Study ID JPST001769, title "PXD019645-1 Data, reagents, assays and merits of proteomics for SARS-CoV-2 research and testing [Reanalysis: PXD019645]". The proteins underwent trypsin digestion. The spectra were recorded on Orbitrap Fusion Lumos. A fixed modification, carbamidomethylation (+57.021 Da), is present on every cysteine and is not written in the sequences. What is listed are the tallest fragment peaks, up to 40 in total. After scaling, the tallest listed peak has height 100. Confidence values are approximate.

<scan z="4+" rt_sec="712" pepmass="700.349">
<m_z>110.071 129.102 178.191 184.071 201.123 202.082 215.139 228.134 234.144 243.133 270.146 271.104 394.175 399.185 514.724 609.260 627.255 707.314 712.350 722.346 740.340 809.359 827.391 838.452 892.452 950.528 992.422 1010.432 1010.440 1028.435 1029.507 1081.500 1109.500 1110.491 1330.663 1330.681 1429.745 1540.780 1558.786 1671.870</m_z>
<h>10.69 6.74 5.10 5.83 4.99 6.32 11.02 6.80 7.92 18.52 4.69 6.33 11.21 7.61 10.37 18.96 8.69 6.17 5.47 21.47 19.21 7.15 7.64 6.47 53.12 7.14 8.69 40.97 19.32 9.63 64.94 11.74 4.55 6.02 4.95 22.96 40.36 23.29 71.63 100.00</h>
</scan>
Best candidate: VQHM(+15.99)DLSNSVIEVSTLHGILSQCSK
Certainty: 99%
Modifications: oxidation on M4; Formula: C117H196N34O41S2; Theoretical neutral mass: 2797.3739 Da; Explained intensity: 83%; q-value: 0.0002; Neutral mass: 2797.367 Da
Annotation: y2 234.144; y3 394.175; y5 609.260; y6 722.346; y8 892.452; y9 1029.507; y12 1330.681; y13 1429.745; y14 1558.786; y15 1671.870; b2 228.134; b5 627.255; b6 740.340; b9 1028.435; b9(2+) 514.724; y1-H2O 129.102; y14-H2O 1540.780; b7-H2O 809.359; b9-H2O 1010.440; b10-H2O 1109.500; b10-NH3 1110.491; int. SN-H2O 184.071; int. LS 201.123; int. SN 202.082; int. TL 215.139; int. IE 243.133; immonium H 110.071